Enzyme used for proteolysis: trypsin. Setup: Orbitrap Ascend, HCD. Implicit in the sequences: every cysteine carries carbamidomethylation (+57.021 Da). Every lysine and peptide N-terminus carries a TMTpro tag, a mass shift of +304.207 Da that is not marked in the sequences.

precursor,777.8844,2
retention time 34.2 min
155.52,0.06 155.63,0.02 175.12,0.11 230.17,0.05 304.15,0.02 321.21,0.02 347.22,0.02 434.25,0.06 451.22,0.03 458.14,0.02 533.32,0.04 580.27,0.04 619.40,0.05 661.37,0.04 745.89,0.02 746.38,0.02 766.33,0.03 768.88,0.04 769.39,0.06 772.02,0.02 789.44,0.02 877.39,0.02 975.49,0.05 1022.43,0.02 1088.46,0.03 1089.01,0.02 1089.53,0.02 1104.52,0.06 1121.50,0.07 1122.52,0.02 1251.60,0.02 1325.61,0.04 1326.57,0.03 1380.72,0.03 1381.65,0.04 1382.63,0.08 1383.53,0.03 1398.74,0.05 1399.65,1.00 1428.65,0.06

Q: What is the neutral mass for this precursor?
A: Result 1553.754 Da; calc: (m/z − 1.00728) × 2.

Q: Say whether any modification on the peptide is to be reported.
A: None to report.

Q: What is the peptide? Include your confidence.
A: EVQQGEEFER (prob. 0.99)

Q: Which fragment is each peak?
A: y1 (175.12), y2 (304.15), y3 (451.22), y4 (580.27), y6 (766.33), y8 (1022.43), y9 (1121.50), b1 (434.25), b2 (533.32), b3 (661.37), b4 (789.44), b6 (975.49), b7 (1104.52), b8 (1251.60), prec-H2O++ (768.88), prec-NH3++ (769.39)

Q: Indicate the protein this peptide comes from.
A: Adenylate kinase isoenzyme 1 (AK1, P00568, Homo sapiens), residues 98 to 107; number of other genes with the same peptide: 1.